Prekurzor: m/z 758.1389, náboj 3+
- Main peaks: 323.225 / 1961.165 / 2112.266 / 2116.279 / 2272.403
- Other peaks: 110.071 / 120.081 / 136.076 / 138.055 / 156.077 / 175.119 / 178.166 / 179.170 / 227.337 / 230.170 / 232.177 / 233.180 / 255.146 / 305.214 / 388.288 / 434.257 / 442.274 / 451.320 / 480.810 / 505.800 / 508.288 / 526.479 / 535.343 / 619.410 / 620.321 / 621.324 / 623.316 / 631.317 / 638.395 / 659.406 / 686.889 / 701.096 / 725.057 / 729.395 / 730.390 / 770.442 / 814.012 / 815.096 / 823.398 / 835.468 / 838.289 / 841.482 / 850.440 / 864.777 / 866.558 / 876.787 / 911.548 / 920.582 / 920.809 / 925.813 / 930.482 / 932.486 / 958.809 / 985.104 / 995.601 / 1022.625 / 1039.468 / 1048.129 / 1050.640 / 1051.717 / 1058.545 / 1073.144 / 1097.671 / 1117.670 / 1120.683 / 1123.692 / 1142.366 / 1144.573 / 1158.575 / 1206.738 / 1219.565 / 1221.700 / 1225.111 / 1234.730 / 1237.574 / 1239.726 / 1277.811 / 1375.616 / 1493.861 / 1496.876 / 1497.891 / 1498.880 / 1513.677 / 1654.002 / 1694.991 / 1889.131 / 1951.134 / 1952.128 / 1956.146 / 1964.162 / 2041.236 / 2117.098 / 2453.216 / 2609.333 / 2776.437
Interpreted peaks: 2272.403 is prec | 619.410 is y3 | 1654.002 is b6 | 1277.811 is y6 | 995.601 is b3 | 451.320 is y1 | 305.214 is whole tag | 1221.700 is b5 | 866.558 is b2 | 434.257 is b1 | 1051.717 is y4 | 911.548 is b8 2+
ID: (tmtpro)-EK(tmtpro)EPEK(tmtpro)PAK(tmtpro), 0.90
PTMs: a TMTpro tag on the N-terminus, a TMTpro tag on K2, a TMTpro tag on K6 and a TMTpro tag on K9; Chemical formula: C78[13C]28H178N16[15N]8O28; Calculated mass: 2271.3945 Da; Intensity explained: 29%; Backbone bonds with an ion: 6 of 8; Source protein: Small ArfGAP 1 (Smap1, A0ABK0L9X6); Organism: Rattus norvegicus; Measured neutral mass: 2271.395 Da

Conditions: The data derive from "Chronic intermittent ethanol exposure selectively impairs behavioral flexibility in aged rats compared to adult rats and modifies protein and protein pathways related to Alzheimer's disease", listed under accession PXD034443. Sample from Rattus norvegicus. The sample: material: hippocampus; time: young adult (8 weeks old at start); tmt mix: ethanol gavage and water gavage rats; fraction: 6. The peptides result from digestion with trypsin. Acquired on Q Exactive HF.